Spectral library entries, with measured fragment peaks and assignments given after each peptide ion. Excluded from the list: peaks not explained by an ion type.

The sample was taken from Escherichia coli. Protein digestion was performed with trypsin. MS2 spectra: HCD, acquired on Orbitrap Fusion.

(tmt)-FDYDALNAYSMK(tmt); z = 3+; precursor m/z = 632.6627
```
#1 136.075;275 Y immonium
#2 158.092;65 int NA-28
#3 186.087;92 int NA
#4 376.281;370 y1
#5 492.272;159 b2
#6 507.322;352 y2
#7 594.354;823 y3
#8 655.333;117 b3
#9 757.417;230 y4
#10 770.361;729 b4
#11 828.454;171 y5
#12 841.398;999 b5
#13 954.480;269 b6
#14 1068.524;132 b7
```
Probability correct: 99%

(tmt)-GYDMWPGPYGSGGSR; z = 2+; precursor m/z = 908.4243
```
#1 136.075;29 Y immonium
#2 155.081;34 int PG
#3 158.092;41 y1-17
#4 159.091;47 W immonium
#5 175.118;112 y1
#6 233.128;48 int PY-28
#7 252.134;28 int PGP
#8 261.122;29 int PY
#9 319.171;29 y3
#10 359.166;31 y4-17
#11 376.193;41 y4
#12 405.176;27 int PYGS
#13 415.197;35 int PGPY
#14 462.197;24 int PYGSG
#15 503.220;43 y6-17
#16 520.246;64 y6
#17 559.251;26 int PGPYGS
#18 565.287;999 b3
#19 696.327;432 b4
#20 763.336;54 y8-17
#21 780.362;82 y8
#22 820.355;58 y9-17
#23 837.382;84 y9
#24 854.411;266 a5
#25 882.405;243 b5
#26 899.407;56 precursor-18^2
#27 916.424;45 y10-18
#28 917.408;172 y10-17
#29 934.434;628 y10
#30 1036.478;88 b7
#31 1120.512;166 y11
#32 1233.542;25 y12-18
#33 1251.553;459 y12
#34 1366.578;54 y13
#35 1529.646;35 y14
```
Probability correct: 99%